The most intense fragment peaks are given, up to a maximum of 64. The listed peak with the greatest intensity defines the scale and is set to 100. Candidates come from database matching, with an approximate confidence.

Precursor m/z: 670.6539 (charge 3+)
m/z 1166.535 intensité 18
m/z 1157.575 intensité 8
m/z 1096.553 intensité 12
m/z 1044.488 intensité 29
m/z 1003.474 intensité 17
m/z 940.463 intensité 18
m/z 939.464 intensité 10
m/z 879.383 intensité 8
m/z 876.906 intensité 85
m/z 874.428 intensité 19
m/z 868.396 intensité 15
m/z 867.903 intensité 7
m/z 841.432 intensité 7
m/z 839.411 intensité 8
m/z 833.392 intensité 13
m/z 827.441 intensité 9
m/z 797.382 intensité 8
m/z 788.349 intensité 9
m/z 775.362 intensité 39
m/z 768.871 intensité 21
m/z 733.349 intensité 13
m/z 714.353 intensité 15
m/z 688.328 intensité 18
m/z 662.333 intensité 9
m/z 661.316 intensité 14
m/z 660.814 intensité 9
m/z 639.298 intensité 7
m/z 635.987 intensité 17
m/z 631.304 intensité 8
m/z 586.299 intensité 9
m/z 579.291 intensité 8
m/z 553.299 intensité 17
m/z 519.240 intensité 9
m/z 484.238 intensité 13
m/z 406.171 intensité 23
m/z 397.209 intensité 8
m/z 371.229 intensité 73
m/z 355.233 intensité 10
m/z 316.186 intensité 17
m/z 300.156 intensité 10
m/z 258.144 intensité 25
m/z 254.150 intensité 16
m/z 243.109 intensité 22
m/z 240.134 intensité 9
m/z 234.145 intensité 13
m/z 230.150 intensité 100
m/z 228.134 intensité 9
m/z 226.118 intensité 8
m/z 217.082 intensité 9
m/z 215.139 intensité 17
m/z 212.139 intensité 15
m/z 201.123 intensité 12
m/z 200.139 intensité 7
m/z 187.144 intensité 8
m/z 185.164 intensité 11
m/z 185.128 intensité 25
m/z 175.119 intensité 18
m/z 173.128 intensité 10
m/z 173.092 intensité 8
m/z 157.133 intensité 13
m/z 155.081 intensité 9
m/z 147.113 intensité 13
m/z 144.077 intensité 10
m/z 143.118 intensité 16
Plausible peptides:
* [Carbamidomethyl]-SLSEAGNKYEVSGFSYSK [0.70]
Precursor neutral mass: 2008.940 Da
What each peak is:
| m/z | ion |
|---|---|
| 147.113 | y1+ |
| 173.128 | int. LS-CO |
| 201.123 | int. LS |
| 217.082 | int. SE |
| 230.150 | a2+ |
| 234.145 | y2+ |
| 240.134 | b2-H2O+ |
| 243.109 | int. AGN |
| 258.144 | b2+ |
| 397.209 | y3+ |
| 484.238 | y4+ |
| 631.304 | y5+ |
| 639.298 | y11-NH3++ |
| 688.328 | y6+ |
| 733.349 | y13++ |
| 768.871 | y14++ |
| 775.362 | y7+ |
| 833.392 | y15++ |
| 867.903 | y16-H2O++ |
| 868.396 | y16-NH3++ |
| 874.428 | y8+ |
| 876.906 | y16++ |
| 1003.474 | y9+ |
| 1166.535 | y10+ |

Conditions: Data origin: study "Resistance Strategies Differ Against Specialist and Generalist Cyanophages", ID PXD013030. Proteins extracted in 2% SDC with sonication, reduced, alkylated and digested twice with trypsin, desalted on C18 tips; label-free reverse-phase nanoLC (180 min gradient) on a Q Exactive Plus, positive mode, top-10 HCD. The sample: organism: Synechococcus; treatment: cyanophage infection. Digestion protease: trypsin. The experiment used HCD for fragmentation.